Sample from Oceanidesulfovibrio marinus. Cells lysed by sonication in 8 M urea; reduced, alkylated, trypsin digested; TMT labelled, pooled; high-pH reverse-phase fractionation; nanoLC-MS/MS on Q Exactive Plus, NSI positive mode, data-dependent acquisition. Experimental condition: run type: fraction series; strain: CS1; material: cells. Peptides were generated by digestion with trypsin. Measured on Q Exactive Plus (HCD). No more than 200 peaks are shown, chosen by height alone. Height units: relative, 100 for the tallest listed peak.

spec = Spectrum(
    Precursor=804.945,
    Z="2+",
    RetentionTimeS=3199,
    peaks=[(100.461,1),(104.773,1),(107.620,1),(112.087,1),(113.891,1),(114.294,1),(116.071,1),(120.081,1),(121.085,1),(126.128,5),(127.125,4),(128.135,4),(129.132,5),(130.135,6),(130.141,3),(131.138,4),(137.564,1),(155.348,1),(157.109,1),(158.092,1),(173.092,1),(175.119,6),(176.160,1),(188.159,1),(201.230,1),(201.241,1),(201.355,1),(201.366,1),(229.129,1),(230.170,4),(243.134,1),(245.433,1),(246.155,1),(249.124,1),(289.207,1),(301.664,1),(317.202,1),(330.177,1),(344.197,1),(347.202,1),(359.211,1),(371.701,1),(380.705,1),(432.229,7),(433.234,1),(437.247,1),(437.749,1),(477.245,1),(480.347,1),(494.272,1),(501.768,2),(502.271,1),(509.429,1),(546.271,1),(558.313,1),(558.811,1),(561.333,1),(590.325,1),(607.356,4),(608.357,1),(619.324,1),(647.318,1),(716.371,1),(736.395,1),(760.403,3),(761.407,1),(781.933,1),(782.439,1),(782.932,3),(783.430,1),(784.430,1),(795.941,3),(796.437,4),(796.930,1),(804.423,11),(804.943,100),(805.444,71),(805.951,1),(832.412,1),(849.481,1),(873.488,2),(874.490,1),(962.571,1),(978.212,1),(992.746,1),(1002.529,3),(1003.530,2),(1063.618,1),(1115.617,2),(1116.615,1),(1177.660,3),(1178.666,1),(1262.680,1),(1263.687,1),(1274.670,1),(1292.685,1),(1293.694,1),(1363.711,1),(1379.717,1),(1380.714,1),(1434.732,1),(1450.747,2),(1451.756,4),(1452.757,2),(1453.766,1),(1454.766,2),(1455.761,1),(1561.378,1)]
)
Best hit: (+229.16)-SDNTLIELFTAR 99%
Cleavages seen: 11 of 11 | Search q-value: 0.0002 | Protein match: Lactate utilization protein (DQK91_10510, A0A6P1ZIQ6) | Position in protein: 2-13 | Protein's organism: Oceanidesulfovibrio marinus | Precursor neutral mass: 1607.875 Da | Residues whose order the peaks leave open: none
Identified fragments: 112.087 = imm(R-NH3), 120.081 = imm(F), 121.085 = imm(F)+i, 126.128 = reporter, 127.125 = reporter, 128.135 = reporter, 129.132 = reporter, 130.135 = reporter, 130.141 = reporter, 131.138 = reporter, 157.109 = y1-H2O, 158.092 = y1-NH3, 173.092 = internal-TA, 175.119 = y1, 229.129 = y2-NH3, 230.170 = cleaved tag, 243.134 = internal-IE, 246.155 = y2, 249.124 = internal-FT, 289.207 = a1, 317.202 = b1, 330.177 = y3-NH3, 347.202 = y3, 432.229 = b2, 433.234 = b2+i, 477.245 = y4-NH3, 494.272 = y4, 546.271 = b3, 590.325 = y5-NH3, 607.356 = y5, 608.357 = y5+i, 619.324 = a4, 647.318 = b4, 736.395 = y6, 760.403 = b5, 761.407 = b5+i, 795.941 = prec-H2O²⁺, 796.437 = prec-NH3²⁺, 804.943 = prec²⁺, 805.444 = prec²⁺+i, 805.951 = prec²⁺+2i, 849.481 = y7, 873.488 = b6, 874.490 = b6+i, 962.571 = y8, 1002.529 = b7, 1003.530 = b7+i, 1063.618 = y9, 1115.617 = b8, 1116.615 = b8+i, 1177.660 = y10, 1178.666 = y10+i, 1262.680 = b9, 1263.687 = b9+i, 1274.670 = y11-H2O, 1292.685 = y11, 1293.694 = y11+i